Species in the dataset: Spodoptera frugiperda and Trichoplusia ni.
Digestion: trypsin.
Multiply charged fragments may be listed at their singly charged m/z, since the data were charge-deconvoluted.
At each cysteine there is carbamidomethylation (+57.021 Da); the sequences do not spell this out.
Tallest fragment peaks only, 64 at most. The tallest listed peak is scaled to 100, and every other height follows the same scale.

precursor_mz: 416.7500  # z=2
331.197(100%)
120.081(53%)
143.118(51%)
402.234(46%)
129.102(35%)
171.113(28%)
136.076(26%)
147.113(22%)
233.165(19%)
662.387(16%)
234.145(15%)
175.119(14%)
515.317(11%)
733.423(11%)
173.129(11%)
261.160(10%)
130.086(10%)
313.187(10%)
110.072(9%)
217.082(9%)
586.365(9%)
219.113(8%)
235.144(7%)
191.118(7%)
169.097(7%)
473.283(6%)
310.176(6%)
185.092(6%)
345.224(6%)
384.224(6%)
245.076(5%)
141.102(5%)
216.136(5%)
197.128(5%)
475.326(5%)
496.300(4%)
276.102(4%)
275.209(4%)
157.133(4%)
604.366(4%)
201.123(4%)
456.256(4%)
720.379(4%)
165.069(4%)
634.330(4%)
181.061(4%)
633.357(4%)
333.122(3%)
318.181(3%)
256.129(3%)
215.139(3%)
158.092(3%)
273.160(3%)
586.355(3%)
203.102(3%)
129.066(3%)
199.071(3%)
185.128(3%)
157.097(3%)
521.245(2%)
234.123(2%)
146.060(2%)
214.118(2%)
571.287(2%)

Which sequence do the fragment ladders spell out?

Converting the precursor at m/z 416.7500 (2+) to neutral mass gives 831.485 Da.

The y series is read from the C-terminus and starts from water plus a proton (19.018):
y1 147.113: +128.095 = K
y2 234.145: +87.032 = S
y3 331.197: +97.052 = P
y4 402.234: +71.037 = A
y5 515.317: +113.083 = L/I
y6 662.387: +147.070 = F
y7 733.423: +71.036 = A
What is left from the last y ion to MH+: 99.07 = V

b series, read from the N-terminus, beginning at a proton (1.007):
b2 171.113: +170.106 = a gap (could be A + V, or G + L/I, in either order)
b3 318.181: +147.068 = F

The sequence assigned to this spectrum is VAFIAPSK, and its computed mass is 831.485 Da. The steps do not tell L from I, so the letters chosen there are not shown by the ladders.

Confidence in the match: very strong
Fragment assignments: 120.081 F immonium | 129.102 y(1)-H2O | 130.086 y(1)-NH3 | 141.102 internal AP-CO | 143.118 a(2) | 147.113 y(1) | 157.097 internal PS-CO | 157.133 internal IA-CO | 169.097 internal AP | 171.113 b(2) | 185.092 internal PS | 185.128 internal IA | 191.118 internal AF-CO | 216.136 y(2)-H2O | 219.113 internal AF | 233.165 internal FI-CO | 234.145 y(2) | 256.129 internal APS | 261.160 internal FI | 313.187 y(3)-H2O | 318.181 b(3) | 331.197 y(3) | 384.224 y(4)-H2O | 402.234 y(4) | 515.317 y(5) | 662.387 y(6) | 733.423 y(7)